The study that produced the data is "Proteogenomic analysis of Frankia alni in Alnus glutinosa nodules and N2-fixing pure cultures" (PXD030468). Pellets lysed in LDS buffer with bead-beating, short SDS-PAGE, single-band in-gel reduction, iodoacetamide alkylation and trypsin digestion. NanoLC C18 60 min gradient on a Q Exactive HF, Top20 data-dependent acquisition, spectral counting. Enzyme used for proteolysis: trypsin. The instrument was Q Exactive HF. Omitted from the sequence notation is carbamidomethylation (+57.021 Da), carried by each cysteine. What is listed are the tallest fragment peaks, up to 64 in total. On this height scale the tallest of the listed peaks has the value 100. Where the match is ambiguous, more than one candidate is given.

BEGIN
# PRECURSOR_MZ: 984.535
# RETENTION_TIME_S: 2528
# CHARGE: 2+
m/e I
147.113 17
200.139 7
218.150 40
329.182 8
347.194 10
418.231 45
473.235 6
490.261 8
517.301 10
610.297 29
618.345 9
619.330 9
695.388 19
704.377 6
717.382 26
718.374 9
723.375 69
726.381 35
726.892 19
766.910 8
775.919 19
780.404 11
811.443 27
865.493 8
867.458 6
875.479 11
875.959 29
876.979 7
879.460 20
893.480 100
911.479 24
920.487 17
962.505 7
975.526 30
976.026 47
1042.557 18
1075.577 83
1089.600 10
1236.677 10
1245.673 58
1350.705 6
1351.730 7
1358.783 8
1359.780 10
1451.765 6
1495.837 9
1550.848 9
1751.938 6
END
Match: KGGTEHLGLPVFNTVAEAK (prob. 0.99)
Modifications: none | Elemental formula: C88H142N24O27 | Intensity explained: 90% | Bonds covered: 14 of 18 | Precursor neutral mass: 1967.055 Da | Order not fixed by the main ion series: G2-E5, P10-V11
Peak labels: 147.113 y1 | 218.150 y2 | 347.194 y3 | 418.231 y4 | 517.301 y5 | 618.345 y6 | 879.460 y8 | 1075.577 y10 | 1245.673 y12 | 1358.783 y13 | 1495.837 y14 | 920.487 y18²⁺ | 473.235 b5 | 610.297 b6 | 723.375 b7 | 780.404 b8 | 893.480 b9 | 1089.600 b11 | 1236.677 b12 | 1350.705 b13 | 1451.765 b14 | 726.381 b14²⁺ | 1550.848 b15 | 775.919 b15²⁺ | 811.443 b16²⁺ | 875.959 b17²⁺ | 911.479 b18²⁺ | 200.139 y2-H2O | 329.182 y3-H2O | 875.479 b9-H2O | 717.382 b14-H2O²⁺ | 766.910 b15-H2O²⁺ | 867.458 b17-NH3²⁺ | 695.388 a7 | 865.493 a9 | 975.526 precursor-H2O²⁺ | 976.026 precursor-NH3²⁺ | 1359.780 y13+i